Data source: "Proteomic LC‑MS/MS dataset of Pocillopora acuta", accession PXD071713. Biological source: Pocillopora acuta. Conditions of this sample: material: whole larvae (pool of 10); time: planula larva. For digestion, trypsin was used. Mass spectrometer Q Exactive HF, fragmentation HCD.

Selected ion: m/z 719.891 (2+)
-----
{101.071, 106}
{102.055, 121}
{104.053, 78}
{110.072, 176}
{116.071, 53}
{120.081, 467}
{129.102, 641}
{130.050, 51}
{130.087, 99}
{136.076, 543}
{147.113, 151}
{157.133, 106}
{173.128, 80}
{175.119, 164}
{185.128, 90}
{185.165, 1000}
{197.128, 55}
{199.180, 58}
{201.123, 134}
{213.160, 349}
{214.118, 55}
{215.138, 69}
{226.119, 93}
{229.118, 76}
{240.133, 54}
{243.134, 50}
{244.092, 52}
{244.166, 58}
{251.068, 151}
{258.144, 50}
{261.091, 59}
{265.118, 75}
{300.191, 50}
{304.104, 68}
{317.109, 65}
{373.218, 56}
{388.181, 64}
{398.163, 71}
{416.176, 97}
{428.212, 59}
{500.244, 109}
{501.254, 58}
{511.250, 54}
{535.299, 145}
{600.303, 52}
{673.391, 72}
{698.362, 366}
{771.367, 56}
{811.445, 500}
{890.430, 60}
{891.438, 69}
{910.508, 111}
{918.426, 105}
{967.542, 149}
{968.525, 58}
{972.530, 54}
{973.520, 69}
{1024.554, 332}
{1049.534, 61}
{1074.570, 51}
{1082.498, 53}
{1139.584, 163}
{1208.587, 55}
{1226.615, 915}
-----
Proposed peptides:
#1 VISDGGVIYFNVR	0.99
Mods: none | Chemical formula: C66H103N17O19 | Theoretical neutral mass: 1437.7616 Da | Matched intensity: 59% | Bond coverage: 9 of 12 | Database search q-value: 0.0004 | Measured neutral mass: 1437.767 Da | Order taken from the database: V1-I2, F10-V12
Ion assignments: [(185.165, "a2"), (1226.615, "y11"), (136.076, "Y immonium"), (811.445, "y6"), (120.081, "F immonium"), (698.362, "y5"), (213.160, "b2"), (1024.554, "y9"), (175.119, "y1"), (1139.584, "y10"), (967.542, "y8"), (535.299, "y4"), (201.123, "int(IS)"), (910.508, "y7"), (173.128, "int(IS-CO)"), (317.109, "int(SDGG)"), (214.118, "int(NV)"), (511.250, "b6-H2O"), (300.191, "b3")]
Apparently also in the isolation window: IRDDPSSFYTGELAQDIVK (3+, m/z 718.69): y1 147.113, b4 500.244, y6 673.391, b7 771.367, b8 918.426, y9 972.530